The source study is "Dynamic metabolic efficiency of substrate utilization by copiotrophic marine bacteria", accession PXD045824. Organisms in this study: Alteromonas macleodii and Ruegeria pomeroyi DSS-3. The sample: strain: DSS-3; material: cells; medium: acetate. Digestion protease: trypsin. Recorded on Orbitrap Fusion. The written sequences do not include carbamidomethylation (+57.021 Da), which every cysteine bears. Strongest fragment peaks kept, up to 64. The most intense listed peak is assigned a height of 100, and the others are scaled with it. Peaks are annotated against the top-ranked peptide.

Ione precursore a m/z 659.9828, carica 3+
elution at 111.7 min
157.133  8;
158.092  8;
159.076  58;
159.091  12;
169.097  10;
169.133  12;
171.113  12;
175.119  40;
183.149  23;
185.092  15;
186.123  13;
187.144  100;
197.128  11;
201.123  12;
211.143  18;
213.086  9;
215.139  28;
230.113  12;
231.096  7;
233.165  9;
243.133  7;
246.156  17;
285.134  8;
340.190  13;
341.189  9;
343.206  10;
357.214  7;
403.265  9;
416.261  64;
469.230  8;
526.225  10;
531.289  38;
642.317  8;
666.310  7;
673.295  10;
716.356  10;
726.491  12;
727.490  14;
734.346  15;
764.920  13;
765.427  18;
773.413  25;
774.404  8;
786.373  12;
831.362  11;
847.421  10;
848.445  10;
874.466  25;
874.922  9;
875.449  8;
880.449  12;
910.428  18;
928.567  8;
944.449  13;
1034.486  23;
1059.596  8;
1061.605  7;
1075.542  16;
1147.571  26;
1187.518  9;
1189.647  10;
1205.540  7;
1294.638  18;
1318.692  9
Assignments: 175.119: y1, 246.156: y2, 416.261: y4, 531.289: y5, 773.413: y7, 874.466: y8, 1034.486: y9, 1147.571: y10, 1294.638: y11, 716.356: y12^2+, 874.922: y15^2+, 910.428: y16^2+, 159.076: b2, 230.113: b3, 831.362: b8, 944.449: b9, 1205.540: b11, 158.092: y1-17, 642.317: y6-18, 1187.518: b11-18, 171.113: GI internal, 187.144: TI-28 internal, 197.128: TI-18 internal, 215.139: TI internal, 243.133: IE internal, 285.134: HF internal
First choice: SAADTTHFLCTIEDGIAR (99%)
Modifications: only the fixed ones
Formula: C83H132N24O30S
Monoisotopic mass: 1976.9262 Da
Error: +0.2 ppm
Explained intensity: 59%
Stretches of unproven order: S1-A2, D4-T6, I12-E13, G15-I16